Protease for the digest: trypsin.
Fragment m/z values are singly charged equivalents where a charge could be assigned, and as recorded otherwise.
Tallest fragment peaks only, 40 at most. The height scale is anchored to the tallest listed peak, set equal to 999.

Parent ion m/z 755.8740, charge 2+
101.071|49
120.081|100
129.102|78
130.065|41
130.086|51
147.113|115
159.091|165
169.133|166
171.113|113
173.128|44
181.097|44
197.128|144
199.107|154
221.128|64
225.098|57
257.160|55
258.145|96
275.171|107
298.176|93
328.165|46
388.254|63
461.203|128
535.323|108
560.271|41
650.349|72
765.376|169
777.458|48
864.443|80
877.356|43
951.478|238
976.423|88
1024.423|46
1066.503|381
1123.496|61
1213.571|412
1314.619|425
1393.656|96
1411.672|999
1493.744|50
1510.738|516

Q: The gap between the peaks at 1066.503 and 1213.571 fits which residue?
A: The residue matching the gap of 147.068 is phenylalanine (F), residue mass 147.068.

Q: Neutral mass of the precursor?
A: Result 1509.733 Da; calc: (m/z − 1.00728) × 2.

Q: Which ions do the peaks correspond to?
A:
- 147.113: y1 +K
- 275.171: y2 +Q
- 388.254: y3 +L
- 535.323: y4 +F
- 650.349: y5 +D
- 765.376: y6 +D
- 864.443: y7 +V
- 951.478: y8 +S
- 1066.503: y9 +D
- 1213.571: y10 +F
- 1314.619: y11 +T
- 1411.672: y12 +P
- 197.128: b2 +VP
- 298.176: b3 +T
- 560.271: b5 +FD
- 976.423: b9
- 1123.496: b10 +F
- 129.102: y1-H2O
- 130.086: y1-NH3
- 257.160: y2-H2O
- 258.145: y2-NH3
- 1393.656: y12-H2O
- 169.133: a2
- 1510.738: p
- 171.113: internal PT-CO
- 181.097: internal PT-H2O
- 199.107: internal PT
- 461.203: internal PTFD
- 101.071: immonium Q
- 120.081: immonium F

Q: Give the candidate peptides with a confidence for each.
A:
- VPTFDSVDDFLQK | 99%

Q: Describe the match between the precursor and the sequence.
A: A theoretical m/z of 755.8748 puts the error at -1.1 ppm.